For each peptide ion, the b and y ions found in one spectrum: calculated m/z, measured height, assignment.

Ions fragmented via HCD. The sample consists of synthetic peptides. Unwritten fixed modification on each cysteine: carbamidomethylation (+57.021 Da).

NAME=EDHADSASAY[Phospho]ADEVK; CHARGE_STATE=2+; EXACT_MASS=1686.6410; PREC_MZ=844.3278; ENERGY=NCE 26
147.113=28 [y1]
246.181=12 [y2]
382.136=33 [b3]
453.173=37 [b4]
568.200=16 [b5]
721.741=8 [b13++]
722.293=100 [y13++]
726.269=14 [b7]
779.807=31 [y14++]
804.318=9 [y6]
875.355=12 [y7]
962.387=41 [y8]
1033.424=27 [y9]
1120.456=34 [y10]
1235.483=50 [y11]
1306.520=28 [y12]
$$$$

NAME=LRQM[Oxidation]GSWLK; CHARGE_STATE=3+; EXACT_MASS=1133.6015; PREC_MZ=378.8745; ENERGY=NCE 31
147.113=100 [y1]
199.629=18 [b3++]
260.197=66 [y2]
267.158=1 [y4++]
270.192=66 [b2]
273.147=5 [b4++]
301.658=1 [b5++]
345.174=1 [b6++]
369.186=1 [y6++]
398.251=91 [b3]
446.276=33 [y3]
511.266=34 [y8++]
533.308=21 [y4]
545.286=5 [b4]
590.330=55 [y5]
602.308=10 [b5]
689.340=11 [b6]
875.419=12 [b7]
$$$$

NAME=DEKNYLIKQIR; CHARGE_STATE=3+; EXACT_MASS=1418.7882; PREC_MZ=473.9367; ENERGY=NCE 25
175.119=9 [y1]
245.077=19 [b2]
272.682=19 [y4++]
288.203=5 [y2]
329.224=18 [y5++]
373.172=2 [b3]
382.185=5 [b6++]
385.766=5 [y6++]
416.262=40 [y3]
467.298=9 [y7++]
487.215=4 [b4]
524.319=49 [y8++]
544.357=65 [y4]
566.803=2 [b9++]
588.367=100 [y9++]
650.278=26 [b5]
652.888=9 [y10++]
657.441=35 [y5]
763.362=19 [b6]
770.525=4 [y6]
876.446=5 [b7]
$$$$

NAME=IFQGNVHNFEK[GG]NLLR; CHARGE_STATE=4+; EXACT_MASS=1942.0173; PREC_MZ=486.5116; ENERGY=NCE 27
175.119=15 [y1]
261.160=27 [b2]
288.203=33 [y2]
379.238=9 [y5++]
389.218=3 [b3]
401.287=23 [y3]
443.759=2 [y6++]
499.936=5 [y11+++]
515.330=40 [y4]
517.293=4 [y7++]
518.943=13 [y12+++]
561.629=22 [y13+++]
574.315=6 [y8++]
593.786=1 [b10++]
610.652=52 [y14+++]
642.844=20 [y9++]
692.378=8 [y10++]
714.855=2 [b11++]
749.400=15 [y11++]
757.468=12 [y5]
771.876=1 [b12++]
777.910=100 [y12++]
841.940=11 [y13++]
886.510=7 [y6]
1033.579=5 [y7]
1147.622=5 [y8]
1284.681=1 [y9]
$$$$

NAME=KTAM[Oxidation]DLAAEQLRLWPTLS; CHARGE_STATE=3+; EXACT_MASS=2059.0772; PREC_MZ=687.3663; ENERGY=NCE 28
106.050=10 [y1]
219.134=24 [y2]
320.182=2 [y3]
338.670=1 [b6++]
417.234=38 [y4]
474.229=2 [b9++]
538.258=2 [b10++]
557.324=2 [y9++]
563.249=3 [b5]
603.314=4 [y5]
672.851=8 [b12++]
676.333=4 [b6]
729.393=34 [b13++]
747.371=6 [b7]
749.425=2 [y13++]
806.938=2 [y14++]
818.408=5 [b8]
822.432=100 [b14++]
870.959=4 [b15++]
872.499=3 [y7]
921.483=55 [b16++]
947.450=4 [b9]
978.025=7 [b17++]
1075.509=2 [b10]
$$$$

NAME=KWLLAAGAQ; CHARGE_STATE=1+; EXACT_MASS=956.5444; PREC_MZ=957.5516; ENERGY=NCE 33
147.076=57 [y1]
218.114=18 [y2]
275.135=18 [y3]
315.182=19 [b2]
346.172=32 [y4]
417.209=25 [y5]
428.266=69 [b3]
530.293=22 [y6]
541.350=66 [b4]
612.387=100 [b5]
643.377=6 [y7]
683.424=94 [b6]
740.445=41 [b7]
811.482=97 [b8]
$$$$

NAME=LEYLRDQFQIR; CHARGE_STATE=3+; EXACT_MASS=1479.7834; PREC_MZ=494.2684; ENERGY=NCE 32
175.119=6 [y1]
243.134=9 [b2]
288.203=1 [y2]
416.262=2 [y3]
481.762=3 [y7++]
538.304=11 [y8++]
563.330=2 [y4]
619.836=100 [y9++]
684.357=56 [y10++]
691.389=5 [y5]
806.416=4 [y6]
$$$$

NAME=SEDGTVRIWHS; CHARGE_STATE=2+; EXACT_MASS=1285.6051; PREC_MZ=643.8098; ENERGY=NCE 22
106.050=2 [y1]
217.082=8 [b2]
243.109=22 [y2]
332.109=4 [b3]
429.188=10 [y3]
478.259=30 [y8++]
522.759=3 [b9++]
535.773=16 [y9++]
542.272=4 [y4]
591.289=100 [b10++]
600.294=25 [y10++]
698.373=5 [y5]
745.348=3 [b7]
797.442=7 [y6]
858.432=12 [b8]
955.511=4 [y8]
1044.511=36 [b9]
1070.538=11 [y9]
$$$$

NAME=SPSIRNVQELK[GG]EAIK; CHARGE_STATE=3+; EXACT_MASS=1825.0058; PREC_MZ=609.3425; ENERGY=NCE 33
147.113=21 [y1]
185.092=22 [b2]
260.197=9 [y2]
272.124=4 [b3]
328.180=4 [b6++]
331.234=10 [y3]
377.714=5 [b7++]
408.253=4 [y6++]
441.743=6 [b8++]
460.277=11 [y4]
506.265=9 [b9++]
541.309=4 [b5]
655.352=9 [b6]
702.414=27 [y5]
721.410=14 [y11++]
748.397=4 [b12++]
754.421=16 [b7]
777.952=16 [y12++]
783.915=4 [b13++]
815.499=20 [y6]
821.468=100 [y13++]
869.994=13 [y14++]
882.479=10 [b8]
944.541=30 [y7]
1011.522=13 [b9]
1072.600=7 [y8]
1124.606=6 [b10]
$$$$

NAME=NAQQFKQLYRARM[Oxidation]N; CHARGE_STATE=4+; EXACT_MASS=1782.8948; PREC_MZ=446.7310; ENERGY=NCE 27
133.061=23 [y1]
186.087=15 [b2]
276.138=4 [y6+++]
280.096=40 [y2]
399.217=19 [y9+++]
413.703=35 [y6++]
423.217=8 [b7++]
448.240=38 [y10+++]
470.245=62 [y7++]
490.926=35 [y11+++]
502.276=23 [b12+++]
533.612=52 [y12+++]
534.274=98 [y8++]
557.291=100 [y13+++]
561.291=67 [b9++]
598.322=17 [y9++]
663.336=6 [y5]
671.856=27 [y10++]
735.885=23 [y11++]
$$$$

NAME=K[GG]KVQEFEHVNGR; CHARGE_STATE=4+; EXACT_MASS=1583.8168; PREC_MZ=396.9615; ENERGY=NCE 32
175.119=18 [y1]
223.130=5 [y4++]
232.140=15 [y2]
291.659=54 [y5++]
292.164=12 [b6+++]
346.183=100 [y3]
356.180=10 [y6++]
429.714=25 [y7++]
445.252=96 [y4]
448.234=13 [y11+++]
494.236=20 [y8++]
558.265=14 [y9++]
582.311=54 [y5]
607.799=35 [y10++]
671.847=33 [y11++]
711.353=25 [y6]
858.422=17 [y7]
987.464=20 [y8]
1115.523=7 [y9]
$$$$

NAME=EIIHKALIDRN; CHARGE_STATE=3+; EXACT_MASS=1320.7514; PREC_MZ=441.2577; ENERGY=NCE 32
133.061=5 [y1]
243.134=8 [b2]
247.142=2 [b4++]
259.140=5 [y4++]
289.162=33 [y2]
404.189=80 [y3]
415.248=16 [y7++]
483.778=84 [y8++]
493.277=4 [b4]
517.273=100 [y4]
540.320=18 [y9++]
596.862=2 [y10++]
630.357=47 [y5]
692.409=3 [b6]
701.394=88 [y6]
829.489=61 [y7]
966.548=3 [y8]
$$$$

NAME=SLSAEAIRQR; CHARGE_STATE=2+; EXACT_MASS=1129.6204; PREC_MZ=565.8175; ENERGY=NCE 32
175.119=100 [y1]
201.123=9 [b2]
288.155=43 [b3]
303.178=30 [y2]
322.204=57 [y5++]
359.193=31 [b4]
386.725=8 [y6++]
422.243=18 [y7++]
459.279=8 [y3]
488.235=10 [b5]
522.301=30 [y9++]
559.272=9 [b6]
572.363=10 [y4]
643.400=26 [y5]
772.442=26 [y6]
828.457=28 [b8]
843.480=42 [y7]
956.516=37 [b9]
$$$$

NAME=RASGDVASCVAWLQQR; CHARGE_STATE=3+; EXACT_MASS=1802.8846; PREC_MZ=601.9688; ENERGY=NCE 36
158.092=4 [b3++]
175.119=28 [y1]
293.651=4 [b6++]
303.178=13 [y2]
329.169=33 [b7++]
372.199=10 [b4]
372.685=9 [b8++]
431.236=40 [y3]
487.226=50 [b5]
544.320=67 [y4]
586.294=71 [b6]
630.793=4 [b12++]
657.331=40 [b7]
730.399=83 [y5]
744.363=16 [b8]
801.437=100 [y6]
900.505=28 [y7]
904.394=40 [b9]
1003.463=9 [b10]
1060.536=10 [y8]
1074.500=23 [b11]
1147.568=9 [y9]
$$$$